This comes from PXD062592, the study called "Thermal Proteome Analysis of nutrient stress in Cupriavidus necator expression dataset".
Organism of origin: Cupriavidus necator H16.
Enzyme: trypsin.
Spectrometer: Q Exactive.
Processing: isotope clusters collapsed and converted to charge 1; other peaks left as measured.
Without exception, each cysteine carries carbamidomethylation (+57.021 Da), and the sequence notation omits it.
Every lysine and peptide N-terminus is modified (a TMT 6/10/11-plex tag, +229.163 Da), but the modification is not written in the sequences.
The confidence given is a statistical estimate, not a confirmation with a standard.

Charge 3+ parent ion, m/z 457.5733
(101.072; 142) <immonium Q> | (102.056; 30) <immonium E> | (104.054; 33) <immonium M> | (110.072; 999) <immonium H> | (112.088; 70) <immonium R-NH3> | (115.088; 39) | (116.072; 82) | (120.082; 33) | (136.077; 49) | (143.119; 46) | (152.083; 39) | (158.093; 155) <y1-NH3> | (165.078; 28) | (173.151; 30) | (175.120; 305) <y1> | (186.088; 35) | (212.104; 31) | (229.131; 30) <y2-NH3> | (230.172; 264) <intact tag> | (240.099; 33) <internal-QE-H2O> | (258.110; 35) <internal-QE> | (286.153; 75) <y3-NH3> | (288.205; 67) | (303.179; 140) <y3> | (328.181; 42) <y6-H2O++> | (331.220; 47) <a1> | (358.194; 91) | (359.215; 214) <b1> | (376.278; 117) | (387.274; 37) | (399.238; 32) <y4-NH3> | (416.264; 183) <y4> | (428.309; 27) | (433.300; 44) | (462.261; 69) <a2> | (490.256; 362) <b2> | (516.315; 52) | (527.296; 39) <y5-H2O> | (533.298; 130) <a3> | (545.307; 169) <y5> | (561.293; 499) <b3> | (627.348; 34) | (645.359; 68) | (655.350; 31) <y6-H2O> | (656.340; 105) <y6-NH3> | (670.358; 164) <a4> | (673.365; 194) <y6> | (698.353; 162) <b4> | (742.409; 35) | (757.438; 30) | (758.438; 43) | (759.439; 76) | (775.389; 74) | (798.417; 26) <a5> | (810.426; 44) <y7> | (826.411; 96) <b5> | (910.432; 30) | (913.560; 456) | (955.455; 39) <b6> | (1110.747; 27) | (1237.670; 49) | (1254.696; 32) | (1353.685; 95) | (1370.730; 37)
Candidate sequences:
  EMAHQEIGAR | 99%
Chemical formula: C54[13C]4H96N17[15N]O18S; Source protein: Translation initiation factor IF-3 (infC, A0AAE5ZCV1); Protein positions: 128-137; Stretches of unproven order: G8-A9